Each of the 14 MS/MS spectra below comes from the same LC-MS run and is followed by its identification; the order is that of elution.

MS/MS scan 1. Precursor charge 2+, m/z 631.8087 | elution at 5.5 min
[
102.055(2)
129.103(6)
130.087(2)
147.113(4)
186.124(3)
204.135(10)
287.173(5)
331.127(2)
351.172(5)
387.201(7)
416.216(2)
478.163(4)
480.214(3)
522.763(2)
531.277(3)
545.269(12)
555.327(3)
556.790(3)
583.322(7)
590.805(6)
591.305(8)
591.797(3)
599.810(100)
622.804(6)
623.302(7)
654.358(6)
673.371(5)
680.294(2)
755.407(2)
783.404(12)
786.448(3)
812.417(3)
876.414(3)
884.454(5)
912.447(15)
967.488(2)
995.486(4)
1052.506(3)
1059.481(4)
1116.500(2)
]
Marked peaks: immonium E = 102.055, y1-H2O = 129.103, y1-NH3 = 130.087, y1 = 147.113, y2-H2O = 186.124, y2 = 204.135, y3-CH4SO = 287.173, y3 = 351.172, b3 = 387.201, y4-CH4SO = 416.216, y4 = 480.214, a5 = 555.327, b5 = 583.322, precursor-CH4SO²⁺ = 599.810, precursor-H2O²⁺ = 622.804, precursor-NH3²⁺ = 623.302, b6 = 654.358, y6 = 680.294, a7 = 755.407, b7 = 783.404, y8-CH4SO = 812.417, y8 = 876.414, a8 = 884.454, b8 = 912.447, b9-CH4SO = 995.486, b10-CH4SO = 1052.506, b9 = 1059.481, b10 = 1116.500
Assignment: RTEPVAEEM[Oxidation]GK
How sure: very high
Precursor mass error: +4.4 ppm; Bonds covered: 7 of 10; Organism: Acididesulfobacillus acetoxydans

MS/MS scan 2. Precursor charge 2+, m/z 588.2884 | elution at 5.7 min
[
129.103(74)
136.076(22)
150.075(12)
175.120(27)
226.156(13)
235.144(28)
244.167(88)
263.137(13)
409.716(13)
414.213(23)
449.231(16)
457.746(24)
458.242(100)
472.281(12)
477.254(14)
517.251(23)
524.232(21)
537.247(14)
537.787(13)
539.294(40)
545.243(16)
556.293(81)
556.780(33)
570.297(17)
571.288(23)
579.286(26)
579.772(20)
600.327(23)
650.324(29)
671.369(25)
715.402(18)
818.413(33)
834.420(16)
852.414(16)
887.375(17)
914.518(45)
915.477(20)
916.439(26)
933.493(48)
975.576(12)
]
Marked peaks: y1 = 175.120, y8²⁺ = 524.232, y4 = 537.247, precursor-CH4SO²⁺ = 556.293, precursor-H2O²⁺ = 579.286, precursor-NH3²⁺ = 579.772, y5 = 650.324, y7 = 916.439
Assignment: KMEHLTM[Oxidation]NR
How sure: high
Precursor mass error: +3.0 ppm; Bonds covered: 5 of 8; Organism: Acididesulfobacillus acetoxydans

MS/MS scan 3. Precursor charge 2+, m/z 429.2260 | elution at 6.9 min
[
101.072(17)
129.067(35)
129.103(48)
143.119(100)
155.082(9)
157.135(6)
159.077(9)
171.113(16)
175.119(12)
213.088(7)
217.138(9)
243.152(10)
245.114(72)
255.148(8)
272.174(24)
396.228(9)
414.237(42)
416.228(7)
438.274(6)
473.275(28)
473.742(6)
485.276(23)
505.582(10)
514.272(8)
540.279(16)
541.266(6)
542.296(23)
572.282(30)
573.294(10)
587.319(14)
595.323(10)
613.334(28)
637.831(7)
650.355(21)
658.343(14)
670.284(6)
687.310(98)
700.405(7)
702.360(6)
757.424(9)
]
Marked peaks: a2 = 101.072, b2 = 129.067, y2 = 245.114, int. GEKV = 414.237, b7-H2O = 595.323, b7 = 613.334, y6 = 658.343
Assignment: AGAGEKVPE
How sure: high
Precursor mass error: +9.8 ppm; Bonds covered: 3 of 8; Organism: Acididesulfobacillus acetoxydans

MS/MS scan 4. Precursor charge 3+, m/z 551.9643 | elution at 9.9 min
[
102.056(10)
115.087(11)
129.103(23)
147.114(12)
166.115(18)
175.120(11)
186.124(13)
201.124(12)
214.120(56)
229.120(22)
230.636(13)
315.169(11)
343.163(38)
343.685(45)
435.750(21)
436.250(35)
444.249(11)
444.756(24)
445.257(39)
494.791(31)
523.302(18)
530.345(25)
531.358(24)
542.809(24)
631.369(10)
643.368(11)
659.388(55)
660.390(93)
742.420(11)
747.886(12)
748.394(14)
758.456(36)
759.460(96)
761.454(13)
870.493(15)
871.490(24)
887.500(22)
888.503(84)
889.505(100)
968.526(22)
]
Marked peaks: immonium E = 102.056, a2 = 115.087, y2²⁺ = 166.115, y1 = 175.120, y3²⁺ = 230.636, y5²⁺ = 343.685, y13-NH3²⁺ = 747.886, y13-NH3²⁺ M+1 = 748.394, b10 = 968.526
Assignment: AAGLIREAGEPEERR
How sure: high
Precursor mass error: +7.0 ppm; Bonds covered: 4 of 14; Organism: Acididesulfobacillus acetoxydans
Looks chimeric with: GGVEVENLRK, 2+, precursor 550.81. Ions: y1 = 147.114, b3 = 214.120, b4 = 343.163, y4 = 530.345, y5 = 659.388, y6 = 758.456, y7 = 887.500

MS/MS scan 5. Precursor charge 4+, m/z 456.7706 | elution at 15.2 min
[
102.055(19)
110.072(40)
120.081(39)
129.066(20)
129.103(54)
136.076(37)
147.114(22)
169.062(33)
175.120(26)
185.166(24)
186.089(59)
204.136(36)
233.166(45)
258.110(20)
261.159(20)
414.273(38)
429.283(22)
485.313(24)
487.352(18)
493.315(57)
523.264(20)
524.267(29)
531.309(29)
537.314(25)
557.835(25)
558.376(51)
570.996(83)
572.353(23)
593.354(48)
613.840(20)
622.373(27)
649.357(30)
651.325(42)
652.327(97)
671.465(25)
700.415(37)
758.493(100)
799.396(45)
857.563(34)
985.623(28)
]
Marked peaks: immonium H = 110.072, y1-H2O = 129.103, immonium Y = 136.076, y1 = 147.114, y2 = 204.136, y4 = 414.273, y5 = 485.313, y15³⁺ = 537.314, y16³⁺ = 570.996, y6 = 622.373
Assignment: ITYRADKAGIIHAPIGK
How sure: high
Precursor mass error: +6.3 ppm; Bonds covered: 7 of 16; Organism: Acididesulfobacillus acetoxydans
Looks chimeric with: GQAEGAVSIAAIKR, 3+, precursor 457.60. Ions: y1 = 175.120, b2 = 186.089, y5 = 558.376, y6 = 671.465, y7 = 758.493, y8 = 857.563, y10 = 985.623

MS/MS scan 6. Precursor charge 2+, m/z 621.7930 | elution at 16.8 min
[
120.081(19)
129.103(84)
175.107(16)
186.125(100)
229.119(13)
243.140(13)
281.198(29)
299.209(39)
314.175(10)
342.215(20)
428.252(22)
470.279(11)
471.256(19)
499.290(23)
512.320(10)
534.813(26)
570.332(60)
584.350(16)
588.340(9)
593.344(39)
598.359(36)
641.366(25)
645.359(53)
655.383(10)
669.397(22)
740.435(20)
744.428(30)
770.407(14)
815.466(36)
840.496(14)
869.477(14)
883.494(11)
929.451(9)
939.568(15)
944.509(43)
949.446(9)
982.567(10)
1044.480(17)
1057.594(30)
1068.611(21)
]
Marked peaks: immonium F = 120.081, y8 = 929.451, b8 = 949.446, y9 = 1044.480
Assignment: TPDQSRYTFAG
How sure: high
Precursor mass error: +3.0 ppm; Bonds covered: 3 of 10; Organism: Acididesulfobacillus acetoxydans
Looks chimeric with: GKIEAVGGKVEVG, 2+, precursor 621.86. Ions: y2 = 175.107, b2 = 186.125, b3 = 299.209, b4 = 428.252, b5 = 499.290, b6 = 598.359, y7 = 645.359, y8 = 744.428, y9 = 815.466, b9 = 840.496, b10 = 939.568, y10 = 944.509, y11 = 1057.594, b11 = 1068.611

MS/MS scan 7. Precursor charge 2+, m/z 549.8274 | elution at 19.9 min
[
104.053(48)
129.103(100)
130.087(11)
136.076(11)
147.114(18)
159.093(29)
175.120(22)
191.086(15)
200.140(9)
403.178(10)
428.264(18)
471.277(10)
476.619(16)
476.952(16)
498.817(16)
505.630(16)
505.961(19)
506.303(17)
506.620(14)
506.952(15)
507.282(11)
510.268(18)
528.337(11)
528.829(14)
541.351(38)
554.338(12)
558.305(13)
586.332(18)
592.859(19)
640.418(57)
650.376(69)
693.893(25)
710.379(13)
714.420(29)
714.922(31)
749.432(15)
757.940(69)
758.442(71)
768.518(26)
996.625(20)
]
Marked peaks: immonium W = 159.093, y1 = 175.120, y4 = 428.264, int. GWKV = 471.277, y5 = 541.351, b5 = 558.305, y6 = 640.418, y7 = 768.518
Assignment: SGWKVIVGPR
How sure: very high
Precursor mass error: +5.2 ppm; Bonds covered: 5 of 9; Organism: Acididesulfobacillus acetoxydans

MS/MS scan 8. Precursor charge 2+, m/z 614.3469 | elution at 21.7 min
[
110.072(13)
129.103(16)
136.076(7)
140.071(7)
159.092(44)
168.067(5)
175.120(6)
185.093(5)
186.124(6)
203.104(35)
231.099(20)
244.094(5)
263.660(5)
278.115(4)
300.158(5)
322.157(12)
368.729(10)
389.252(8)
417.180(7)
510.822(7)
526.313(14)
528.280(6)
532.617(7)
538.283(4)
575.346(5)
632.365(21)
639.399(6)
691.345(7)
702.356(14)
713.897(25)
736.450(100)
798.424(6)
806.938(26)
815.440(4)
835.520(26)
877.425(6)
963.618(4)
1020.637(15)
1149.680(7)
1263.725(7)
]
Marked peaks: y1 = 175.120, b3 = 300.158, y7 = 702.356, y8 = 815.440
Assignment: DAILLPNTSGAR
How sure: high
Precursor mass error: +14.1 ppm; Bonds covered: 4 of 11; Organism: Acididesulfobacillus acetoxydans
Looks chimeric with: TEWYNEGKVPLHTLR, 3+, precursor 614.99. Ions: b2 = 231.099, y3 = 389.252, b3 = 417.180, y4 = 526.313, y5 = 639.399, y6 = 736.450, y7 = 835.520, y8 = 963.618, y9 = 1020.637, y10 = 1149.680, y11 = 1263.725

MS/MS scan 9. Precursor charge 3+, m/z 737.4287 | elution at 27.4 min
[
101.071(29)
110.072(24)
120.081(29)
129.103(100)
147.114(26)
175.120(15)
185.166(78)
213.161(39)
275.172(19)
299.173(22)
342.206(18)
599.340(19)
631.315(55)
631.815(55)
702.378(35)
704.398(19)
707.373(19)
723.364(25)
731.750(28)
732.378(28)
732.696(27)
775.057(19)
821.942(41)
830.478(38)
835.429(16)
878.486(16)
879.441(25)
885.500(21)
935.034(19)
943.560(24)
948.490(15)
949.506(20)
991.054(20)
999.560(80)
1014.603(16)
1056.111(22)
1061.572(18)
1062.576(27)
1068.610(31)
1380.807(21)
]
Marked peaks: immonium Q = 101.071, y1-H2O = 129.103, y1 = 147.114, a2 = 185.166, b2 = 213.161, y3 = 275.172, int. QGI = 299.173, b3 = 342.206, y7 = 702.378, y20³⁺ = 704.398, precursor-NH3³⁺ = 731.750, y8 = 830.478, y17²⁺ = 885.500, y18²⁺ = 935.034, y9 = 943.560, y19-NH3²⁺ = 991.054, y19²⁺ = 999.560, y10 = 1014.603, y20²⁺ = 1056.111, b10 = 1068.610, b13 = 1380.807
Assignment: VLEVARTGLEQALKEQGIGAK
How sure: very high
Precursor mass error: +9.6 ppm; Bonds covered: 11 of 20; Organism: Acididesulfobacillus acetoxydans

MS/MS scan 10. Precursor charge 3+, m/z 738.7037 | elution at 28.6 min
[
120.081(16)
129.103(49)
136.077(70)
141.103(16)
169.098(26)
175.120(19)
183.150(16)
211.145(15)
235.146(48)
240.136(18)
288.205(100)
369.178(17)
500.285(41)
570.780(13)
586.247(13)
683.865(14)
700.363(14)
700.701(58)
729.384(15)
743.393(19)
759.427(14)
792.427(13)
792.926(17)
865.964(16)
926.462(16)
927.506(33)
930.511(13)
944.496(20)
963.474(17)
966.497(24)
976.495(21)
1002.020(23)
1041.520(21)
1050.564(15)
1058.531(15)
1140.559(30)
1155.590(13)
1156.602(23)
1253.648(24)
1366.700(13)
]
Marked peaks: immonium F = 120.081, immonium Y = 136.077, y1 = 175.120, a2 = 235.146, y9²⁺ = 570.780, y11²⁺ = 683.865, y7 = 926.462, y16²⁺ = 976.495, y9 = 1140.559, b10-NH3 = 1156.602, y10 = 1253.648
Assignment: VYDENNLLIVDNFM[Oxidation]NKTR
How sure: high
Precursor mass error: +4.8 ppm; Bonds covered: 6 of 17; Organism: Acididesulfobacillus acetoxydans

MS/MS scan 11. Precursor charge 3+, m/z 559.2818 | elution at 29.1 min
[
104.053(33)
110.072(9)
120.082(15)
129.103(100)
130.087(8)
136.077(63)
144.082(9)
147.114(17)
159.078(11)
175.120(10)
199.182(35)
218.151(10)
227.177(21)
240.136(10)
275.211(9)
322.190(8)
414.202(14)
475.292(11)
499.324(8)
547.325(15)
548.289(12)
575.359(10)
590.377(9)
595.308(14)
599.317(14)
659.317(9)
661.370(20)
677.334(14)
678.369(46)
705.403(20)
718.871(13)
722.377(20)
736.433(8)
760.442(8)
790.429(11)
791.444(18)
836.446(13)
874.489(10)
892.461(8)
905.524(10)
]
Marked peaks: immonium M = 104.053, immonium F = 120.082, y1-H2O = 129.103, y1-NH3 = 130.087, immonium Y = 136.077, y1 = 147.114, a2 = 159.078, y2 = 275.211, y5 = 590.377, b6-H2O = 659.317, b6 = 677.334, y6 = 705.403, y7 = 836.446
Assignment: DAKFQSYMDALMKK
How sure: high
Precursor mass error: +7.5 ppm; Bonds covered: 6 of 13

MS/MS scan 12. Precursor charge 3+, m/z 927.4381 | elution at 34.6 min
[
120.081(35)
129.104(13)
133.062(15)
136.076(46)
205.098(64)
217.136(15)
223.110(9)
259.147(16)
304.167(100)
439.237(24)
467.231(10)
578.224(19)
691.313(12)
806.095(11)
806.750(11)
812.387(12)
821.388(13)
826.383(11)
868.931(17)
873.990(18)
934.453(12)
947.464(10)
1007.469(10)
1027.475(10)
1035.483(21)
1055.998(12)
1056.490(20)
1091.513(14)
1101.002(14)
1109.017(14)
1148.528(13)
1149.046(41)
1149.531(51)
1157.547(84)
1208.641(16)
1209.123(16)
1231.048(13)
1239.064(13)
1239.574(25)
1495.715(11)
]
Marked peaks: immonium F = 120.081, y1 = 133.062, immonium Y = 136.076, b2 = 205.098, b3 = 304.167, a4 = 439.237, b4 = 467.231, y6 = 578.224, y7 = 691.313, b8-H2O = 821.388, y22³⁺ = 826.383, y9 = 947.464, y19²⁺ = 1035.483, y20²⁺ = 1109.017, y21-H2O²⁺ = 1148.528, y21²⁺ = 1157.547, y22²⁺ = 1239.064, y22²⁺ M+1 = 1239.574
Assignment: FGVYPFGAEMVDRSNYKQIMGADAN
How sure: high
Precursor mass error: +6.8 ppm; Bonds covered: 9 of 24; Organism: Acididesulfobacillus acetoxydans

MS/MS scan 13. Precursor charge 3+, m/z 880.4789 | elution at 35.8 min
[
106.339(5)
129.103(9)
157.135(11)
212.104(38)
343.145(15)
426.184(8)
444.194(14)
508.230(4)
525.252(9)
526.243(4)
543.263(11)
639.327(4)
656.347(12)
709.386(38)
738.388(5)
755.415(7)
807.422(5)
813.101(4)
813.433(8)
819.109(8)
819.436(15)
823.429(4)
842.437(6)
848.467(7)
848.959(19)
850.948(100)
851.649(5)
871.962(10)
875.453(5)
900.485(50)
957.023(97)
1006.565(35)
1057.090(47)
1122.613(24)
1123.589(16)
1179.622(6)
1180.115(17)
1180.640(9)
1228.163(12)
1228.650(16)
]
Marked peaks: a2 = 157.135, int. PN = 212.104, int. PNM = 343.145, int. PNMT = 444.194, int. PNMTV = 543.263, int. PNMTVL = 656.347, y13²⁺ = 709.386, y23³⁺ = 819.109, b8-NH3 = 823.429, y16-NH3²⁺ = 842.437, y16²⁺ = 850.948, b17-NH3²⁺ = 875.453, y17²⁺ = 900.485, y18²⁺ = 957.023, y19²⁺ = 1006.565, y20²⁺ = 1057.090, y21²⁺ = 1122.613, y22²⁺ = 1179.622, y22²⁺ M+1 = 1180.115, y23²⁺ = 1228.163
Assignment: ALPNMTVLVPADGTETRQMILAAAR
How sure: high
Precursor mass error: +8.1 ppm; Bonds covered: 9 of 24; Organism: Acididesulfobacillus acetoxydans

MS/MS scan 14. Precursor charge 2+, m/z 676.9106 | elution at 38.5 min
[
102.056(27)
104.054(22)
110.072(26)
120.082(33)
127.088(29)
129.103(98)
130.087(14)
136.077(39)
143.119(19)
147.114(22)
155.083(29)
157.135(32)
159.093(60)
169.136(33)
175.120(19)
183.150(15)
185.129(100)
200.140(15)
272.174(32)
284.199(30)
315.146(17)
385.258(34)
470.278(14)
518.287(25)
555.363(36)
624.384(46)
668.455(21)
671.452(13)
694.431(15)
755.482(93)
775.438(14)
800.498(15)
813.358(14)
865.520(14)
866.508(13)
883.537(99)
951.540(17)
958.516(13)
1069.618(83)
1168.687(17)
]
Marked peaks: a2 = 157.135, immonium W = 159.093, y1 = 175.120, b2 = 185.129, y2 = 272.174, b3 = 284.199, int. WQ = 315.146, y3 = 385.258, b4 = 470.278, y5 = 555.363, y6 = 668.455, y7 = 755.482, y8-NH3 = 866.508, y8 = 883.537, b9-NH3 = 951.540, y9 = 1069.618, y10 = 1168.687
Assignment: IAVWQSLGILPR
How sure: very high
Precursor mass error: +6.7 ppm; Bonds covered: 9 of 11; Organism: Acididesulfobacillus acetoxydans

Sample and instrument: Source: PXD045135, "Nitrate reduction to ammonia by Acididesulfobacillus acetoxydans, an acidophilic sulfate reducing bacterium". The specimen is from Acididesulfobacillus acetoxydans. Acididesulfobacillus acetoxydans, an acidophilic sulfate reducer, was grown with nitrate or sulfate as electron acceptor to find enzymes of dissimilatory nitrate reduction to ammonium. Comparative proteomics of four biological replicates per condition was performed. Peptides were produced with trypsin as the protease. Acquired on Orbitrap Exploris 480 with HCD.